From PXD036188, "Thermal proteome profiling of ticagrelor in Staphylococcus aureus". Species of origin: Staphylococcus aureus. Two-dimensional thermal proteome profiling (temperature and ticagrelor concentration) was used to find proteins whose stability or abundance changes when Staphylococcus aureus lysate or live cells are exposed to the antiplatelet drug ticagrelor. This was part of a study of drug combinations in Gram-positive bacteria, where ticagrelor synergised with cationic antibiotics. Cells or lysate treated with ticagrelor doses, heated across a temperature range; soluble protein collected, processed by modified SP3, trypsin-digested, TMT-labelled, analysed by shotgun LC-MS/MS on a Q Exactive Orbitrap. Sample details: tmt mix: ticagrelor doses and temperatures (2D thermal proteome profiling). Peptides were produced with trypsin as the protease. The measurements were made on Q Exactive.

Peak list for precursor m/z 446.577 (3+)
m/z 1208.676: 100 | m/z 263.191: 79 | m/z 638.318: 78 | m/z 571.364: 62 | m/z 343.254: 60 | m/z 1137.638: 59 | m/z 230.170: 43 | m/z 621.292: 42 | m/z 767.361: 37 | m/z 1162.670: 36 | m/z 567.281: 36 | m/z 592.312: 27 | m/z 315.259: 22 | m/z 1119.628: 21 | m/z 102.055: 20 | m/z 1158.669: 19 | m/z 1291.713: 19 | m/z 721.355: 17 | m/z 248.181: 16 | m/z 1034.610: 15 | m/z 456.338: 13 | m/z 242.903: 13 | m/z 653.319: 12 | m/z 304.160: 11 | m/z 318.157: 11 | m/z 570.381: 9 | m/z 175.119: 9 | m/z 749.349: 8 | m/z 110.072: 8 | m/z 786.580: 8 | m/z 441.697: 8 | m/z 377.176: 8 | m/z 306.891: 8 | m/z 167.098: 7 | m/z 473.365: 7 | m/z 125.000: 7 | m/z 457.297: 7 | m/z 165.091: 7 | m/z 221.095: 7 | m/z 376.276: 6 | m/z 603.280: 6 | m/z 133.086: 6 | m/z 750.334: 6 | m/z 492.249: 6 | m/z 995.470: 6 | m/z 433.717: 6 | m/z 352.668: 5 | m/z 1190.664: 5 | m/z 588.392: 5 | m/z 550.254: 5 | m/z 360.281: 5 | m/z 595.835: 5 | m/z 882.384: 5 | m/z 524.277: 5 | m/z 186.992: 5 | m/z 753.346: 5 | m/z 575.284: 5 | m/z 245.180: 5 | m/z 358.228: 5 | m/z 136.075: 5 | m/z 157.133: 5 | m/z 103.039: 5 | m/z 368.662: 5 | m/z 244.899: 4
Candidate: not identified
Measured neutral mass: 1336.709 Da